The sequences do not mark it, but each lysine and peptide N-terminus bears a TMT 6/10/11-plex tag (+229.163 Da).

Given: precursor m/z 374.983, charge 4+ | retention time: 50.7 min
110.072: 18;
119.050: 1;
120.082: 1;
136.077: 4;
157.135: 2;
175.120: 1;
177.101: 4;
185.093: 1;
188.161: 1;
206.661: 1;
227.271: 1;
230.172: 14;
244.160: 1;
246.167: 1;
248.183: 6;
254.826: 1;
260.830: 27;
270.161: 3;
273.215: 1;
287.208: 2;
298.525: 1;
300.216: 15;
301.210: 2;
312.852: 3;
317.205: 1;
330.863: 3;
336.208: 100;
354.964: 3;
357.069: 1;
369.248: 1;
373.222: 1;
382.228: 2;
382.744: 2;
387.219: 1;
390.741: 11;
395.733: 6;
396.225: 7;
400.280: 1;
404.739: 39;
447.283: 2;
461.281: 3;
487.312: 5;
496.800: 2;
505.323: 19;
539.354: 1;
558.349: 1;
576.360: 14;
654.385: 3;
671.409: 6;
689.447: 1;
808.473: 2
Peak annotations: 110.072 Imm-H | 230.172 cleaved tag | 244.160 y2-H2O++ | 270.161 b5+++ | 336.208 b4++ | 395.733 b5-H2O++ | 396.225 b5-NH3++ | 404.739 b5++ | 461.281 b6++ | 487.312 y2-H2O | 496.800 b7++ | 505.323 y2 | 539.354 b3-NH3 | 558.349 y3-H2O | 576.360 y3 | 654.385 b4-NH3 | 671.409 b4 | 689.447 y4 | 808.473 b5
Peptide matches:
- RLGDHLAEK 95%
Mods: only the fixed ones
Calculated monoisotopic mass: 1495.8877 Da
Share of listed intensity explained: 69%
Bond coverage: 4 of 8
Species: Homo sapiens

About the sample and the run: Organism(s): Homo sapiens. MHC-I peptide immunoprecipitation from melanoma cell lines treated with MEK inhibitors (binimetinib or trametinib), multiplexed quantitative LC-MS/MS on Orbitrap Q Exactive HF-X or Orbitrap Exploris 480. Digestion: trypsin. Fragmentation was carried out by HCD, with Orbitrap Exploris 480 as the instrument.